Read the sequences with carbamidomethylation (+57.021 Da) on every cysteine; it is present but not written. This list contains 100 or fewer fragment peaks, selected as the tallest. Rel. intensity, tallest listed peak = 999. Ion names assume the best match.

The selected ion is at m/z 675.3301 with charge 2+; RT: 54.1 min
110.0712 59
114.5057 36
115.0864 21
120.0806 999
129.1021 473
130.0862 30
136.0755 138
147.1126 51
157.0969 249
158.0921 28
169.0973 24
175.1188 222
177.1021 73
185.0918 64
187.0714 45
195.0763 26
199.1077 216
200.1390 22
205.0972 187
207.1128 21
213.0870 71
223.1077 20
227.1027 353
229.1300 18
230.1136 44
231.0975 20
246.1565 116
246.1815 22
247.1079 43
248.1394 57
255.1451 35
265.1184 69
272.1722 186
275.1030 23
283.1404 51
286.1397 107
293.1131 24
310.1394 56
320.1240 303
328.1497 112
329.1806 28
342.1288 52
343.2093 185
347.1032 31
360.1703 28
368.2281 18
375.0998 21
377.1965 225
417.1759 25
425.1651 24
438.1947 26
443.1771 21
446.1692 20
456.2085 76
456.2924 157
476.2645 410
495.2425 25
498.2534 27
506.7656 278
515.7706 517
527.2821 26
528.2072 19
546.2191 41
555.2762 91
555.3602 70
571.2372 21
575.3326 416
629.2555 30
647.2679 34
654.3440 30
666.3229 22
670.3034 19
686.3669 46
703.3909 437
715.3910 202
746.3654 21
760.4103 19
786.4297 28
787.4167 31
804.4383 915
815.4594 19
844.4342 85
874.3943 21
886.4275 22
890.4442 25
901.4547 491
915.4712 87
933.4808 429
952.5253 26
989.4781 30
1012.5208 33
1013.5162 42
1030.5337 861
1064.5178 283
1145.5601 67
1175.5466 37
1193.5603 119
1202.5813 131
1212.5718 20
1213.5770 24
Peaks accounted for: 175.1188 = y1, 246.1565 = y2, 377.1965 = y3, 476.2645 = y4, 575.3326 = y5, 703.3909 = y6, 804.4383 = y7, 933.4808 = y8, 1030.5337 = y9, 515.7706 = y9(2+), 1145.5601 = y10, 1202.5813 = y11, 205.0972 = b2, 320.1240 = b3, 417.1759 = b4, 546.2191 = b5, 647.2679 = b6, 874.3943 = b8, 1175.5466 = b11, 158.0921 = y1-NH3, 229.1300 = y2-NH3, 360.1703 = y3-NH3, 686.3669 = y6-NH3, 786.4297 = y7-H2O, 787.4167 = y7-NH3, 915.4712 = y8-H2O, 1012.5208 = y9-H2O, 1013.5162 = y9-NH3, 506.7656 = y9-H2O(2+), 528.2072 = b5-H2O, 629.2555 = b6-H2O, 177.1021 = a2, 666.3229 = precursor-H2O(2+), 185.0918 = DP-CO internal, 199.1077 = PE-CO internal, 213.0870 = DP internal, 227.1027 = PE internal, 230.1136 = TQ internal, 231.0975 = ET internal, 310.1394 = PET-H2O internal, 328.1497 = PET internal, 329.1806 = TQV internal, 342.1288 = DPE internal, 443.1771 = DPET internal, 456.2085 = PETQ internal, 555.2762 = PETQV internal, 654.3440 = PETQVV internal, 120.0806 = imm. F
Peptide: FGDPETQVVMAR, high, 99%
Modified residues: none | Formula: C58H92N16O19S | Calculated monoisotopic mass: 1348.6445 Da | Precursor error: +0.8 ppm | Share of listed intensity explained: 68% | Backbone bonds with an ion: 11 of 11 | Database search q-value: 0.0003 | Observed mass: 1348.646 Da | Order taken from the database: none

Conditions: Protease: trypsin. MS2 spectra: HCD, acquired on Orbitrap Exploris 480.